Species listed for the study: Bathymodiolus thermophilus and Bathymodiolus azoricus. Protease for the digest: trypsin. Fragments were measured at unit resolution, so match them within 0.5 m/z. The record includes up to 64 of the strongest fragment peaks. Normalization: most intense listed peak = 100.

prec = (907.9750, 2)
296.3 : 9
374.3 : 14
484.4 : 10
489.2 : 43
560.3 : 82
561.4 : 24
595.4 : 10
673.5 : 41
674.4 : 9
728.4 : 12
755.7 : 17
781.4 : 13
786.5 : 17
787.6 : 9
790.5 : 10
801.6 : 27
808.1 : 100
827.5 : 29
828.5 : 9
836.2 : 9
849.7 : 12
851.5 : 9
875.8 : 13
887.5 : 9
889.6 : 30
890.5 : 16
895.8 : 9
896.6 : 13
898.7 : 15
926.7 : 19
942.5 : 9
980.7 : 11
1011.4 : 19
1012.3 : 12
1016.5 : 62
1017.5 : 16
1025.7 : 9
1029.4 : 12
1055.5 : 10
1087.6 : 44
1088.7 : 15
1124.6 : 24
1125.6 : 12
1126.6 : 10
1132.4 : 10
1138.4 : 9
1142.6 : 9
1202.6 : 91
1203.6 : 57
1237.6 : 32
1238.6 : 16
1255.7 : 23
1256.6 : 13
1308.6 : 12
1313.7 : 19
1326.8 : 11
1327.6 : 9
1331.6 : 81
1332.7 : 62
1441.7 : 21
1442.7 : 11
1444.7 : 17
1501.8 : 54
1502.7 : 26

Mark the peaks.
808.1 (y15²⁺) | 1202.6 (y11) | 560.3 (y5) | 1331.6 (y12) | 1332.7 (y12+i) | 1016.5 (y9) | 1203.6 (y11+i) | 1501.8 (y14) | 1087.6 (y10) | 489.2 (y4) | 673.5 (y6) | 1237.6 (b12-H2O) | 1502.7 (y14+i) | 1124.6 (b11-H2O) | 561.4 (y5+i) | 1255.7 (b12) | 1441.7 (b14) | 1011.4 (b10-H2O) | 1444.7 (y13) | 786.5 (y7) | 1017.5 (y9+i) | 1238.6 (b12-H2O+i) | 1088.7 (y10+i) | 374.3 (y3) | 1256.6 (b12+i) | 781.4 (b8-H2O) | 1308.6 (b13-H2O) | 1029.4 (b10) | 1125.6 (b11-H2O+i) | 728.4 (b7) | 1012.3 (b10-H2O+i) | 1442.7 (b14+i) | 1326.8 (b13) | 484.4 (b5) | 595.4 (b6-H2O) | 674.4 (y6+i) | 851.5 (y16²⁺) | 1327.6 (b13+i) | 787.6 (y7+i) | 296.3 (b3-H2O) | 1142.6 (b11)

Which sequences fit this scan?
LSIGLEDADDLIADINK - 99%

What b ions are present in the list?
b5, b7, b10, b11, b12, b13 and b14.

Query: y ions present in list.
y3, y4, y5, y6, y7, y9, y10, y11, y12, y13, y14, y15 and y16.